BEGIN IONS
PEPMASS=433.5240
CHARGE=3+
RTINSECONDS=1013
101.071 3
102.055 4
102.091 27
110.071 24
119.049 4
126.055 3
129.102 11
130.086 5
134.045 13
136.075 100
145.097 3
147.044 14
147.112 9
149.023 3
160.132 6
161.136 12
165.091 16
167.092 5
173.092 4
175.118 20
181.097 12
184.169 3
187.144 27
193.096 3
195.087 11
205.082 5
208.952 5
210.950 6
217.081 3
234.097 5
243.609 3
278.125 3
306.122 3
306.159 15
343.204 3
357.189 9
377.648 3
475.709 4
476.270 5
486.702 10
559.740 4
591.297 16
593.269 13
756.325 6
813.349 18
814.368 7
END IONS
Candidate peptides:
1. YQGHGYGTEMR [99%]
Modified residues: none; Explained intensity: 47%; Precursor neutral mass: 1297.550 Da; Order taken from the database: Y1-G3, G7-E9
Peaks accounted for: 136.08 (Y immonium), 110.07 (H immonium), 175.12 (y1), 813.35 (y7), 306.16 (y2), 593.27 (y5), 195.09 (GH internal), 756.33 (y6), 167.09 (GH-CO internal), 559.74 (y10-NH3^2), 102.06 (E immonium), 475.71 (y8^2), 243.61 (b4^2), 101.07 (Q immonium)

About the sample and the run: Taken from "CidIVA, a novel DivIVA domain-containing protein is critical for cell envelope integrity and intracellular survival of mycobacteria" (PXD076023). Recorded for this sample: organism: Mycobacterium smegmatis; material: cell lysate immunoprecipitate; treatment: anti-FLAG pull-down; time: 12 h growth. Digestion: trypsin. Which instrument and fragmentation? orbitrap and HCD.